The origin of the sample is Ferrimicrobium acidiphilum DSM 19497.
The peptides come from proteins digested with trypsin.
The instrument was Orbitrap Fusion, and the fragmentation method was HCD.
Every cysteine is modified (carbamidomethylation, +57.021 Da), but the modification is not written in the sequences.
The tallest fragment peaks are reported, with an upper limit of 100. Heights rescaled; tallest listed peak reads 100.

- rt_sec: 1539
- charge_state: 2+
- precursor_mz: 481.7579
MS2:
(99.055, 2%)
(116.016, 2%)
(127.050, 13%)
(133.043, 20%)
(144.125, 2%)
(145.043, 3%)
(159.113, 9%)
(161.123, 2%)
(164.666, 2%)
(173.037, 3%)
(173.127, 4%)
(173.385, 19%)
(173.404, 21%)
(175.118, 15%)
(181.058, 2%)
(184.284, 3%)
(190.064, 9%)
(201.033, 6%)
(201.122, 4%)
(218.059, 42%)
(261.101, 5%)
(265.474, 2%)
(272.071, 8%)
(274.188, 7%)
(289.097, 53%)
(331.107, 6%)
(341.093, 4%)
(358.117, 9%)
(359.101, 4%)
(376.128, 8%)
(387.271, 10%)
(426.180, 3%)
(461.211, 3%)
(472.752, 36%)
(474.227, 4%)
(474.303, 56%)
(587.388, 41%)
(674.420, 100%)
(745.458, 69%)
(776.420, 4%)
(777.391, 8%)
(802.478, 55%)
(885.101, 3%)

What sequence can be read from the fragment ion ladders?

Precursor record: m/z 481.7579 | charge 2+ | neutral mass 961.501 Da.

Series: y; read from: C-terminus; start: water plus a proton (19.018):
y1 175.118: +156.100 = R
y2 274.188: +99.070 = V
y3 387.271: +113.083 = L/I
y4 474.303: +87.032 = S
y5 587.388: +113.085 = L/I
y6 674.420: +87.032 = S
y7 745.458: +71.038 = A
y8 802.478: +57.020 = G
From the final y ion to the full peptide (MH+): 160.03 = C(+57.02)

The b series is read from the N-terminus and starts from a proton (1.007):
b2 218.059: +217.052 = maybe C(+57.02) + G; order not shown
b3 289.097: +71.038 = A
b4 376.128: +87.031 = S

The assignment is CGASLSLVR, and calculation gives its mass as 961.502 Da. The mass differences alone cannot distinguish L from I.

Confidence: 0.99
Interpreted peaks: 133.043: a1, 173.127: int. SL-CO, 175.118: y1, 190.064: a2, 201.122: int. SL, 218.059: b2, 261.101: a3, 274.188: y2, 289.097: b3, 358.117: b4-H2O, 376.128: b4, 387.271: y3, 472.752: precursor-H2O^2, 474.303: y4, 587.388: y5, 674.420: y6, 745.458: y7, 802.478: y8